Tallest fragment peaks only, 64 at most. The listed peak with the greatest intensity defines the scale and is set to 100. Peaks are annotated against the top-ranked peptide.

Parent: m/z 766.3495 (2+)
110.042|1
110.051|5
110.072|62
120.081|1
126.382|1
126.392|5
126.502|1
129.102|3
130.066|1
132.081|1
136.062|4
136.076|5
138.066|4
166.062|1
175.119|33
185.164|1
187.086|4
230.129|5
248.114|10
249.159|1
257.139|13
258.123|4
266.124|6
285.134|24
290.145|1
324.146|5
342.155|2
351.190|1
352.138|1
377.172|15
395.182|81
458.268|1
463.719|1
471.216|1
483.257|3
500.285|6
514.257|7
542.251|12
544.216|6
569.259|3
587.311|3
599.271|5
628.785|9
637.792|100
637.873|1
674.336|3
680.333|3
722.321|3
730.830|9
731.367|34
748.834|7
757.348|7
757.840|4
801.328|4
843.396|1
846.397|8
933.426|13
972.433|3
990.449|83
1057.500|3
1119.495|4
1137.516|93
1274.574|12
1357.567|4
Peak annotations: 110.072 immonium H, 120.081 immonium F, 175.119 y_1, 230.129 a_2, 257.139 int. HF-CO, 258.123 b_2, 285.134 int. HF, 290.145 y_2, 324.146 int. WH, 342.155 int. HFG, 377.172 b_3-H2O, 395.182 b_3, 471.216 int. WHF, 483.257 y_4-NH3, 500.285 y_4, 514.257 a_4, 542.251 b_4, 569.259 y_11²⁺, 587.311 y_5, 599.271 b_5, 628.785 y_12-H2O²⁺, 637.792 y_12²⁺, 722.321 y_13-NH3²⁺, 730.830 y_13²⁺, 731.367 y_7, 757.348 prec-H2O²⁺, 757.840 prec-NH3²⁺, 801.328 b_7, 846.397 y_8, 933.426 y_9, 972.433 y_10-H2O, 990.449 y_10, 1119.495 y_11-H2O, 1137.516 y_11, 1274.574 y_12, 1357.567 b_13
Best match: AWHFGSDGSSPLDR
Assignment confidence: 99%
Modifications: none | Elemental formula: C67H94N20O22 | Monoisotopic mass: 1530.6852 Da | Precursor error: -0.5 ppm | Matched intensity: 89% | Cleavages seen: 11 of 13 | Source protein: Allergen V5/Tpx-1 family protein (Pden_2580, A1B573) | Precursor neutral mass: 1530.684 Da

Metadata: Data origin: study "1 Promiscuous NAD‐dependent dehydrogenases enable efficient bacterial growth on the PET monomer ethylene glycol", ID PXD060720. The analysed material came from Paracoccus denitrificans SD1. The sample: material: cells. The digesting enzyme was trypsin. The measurements used Orbitrap Exploris 480 as the mass spectrometer and HCD for fragmentation.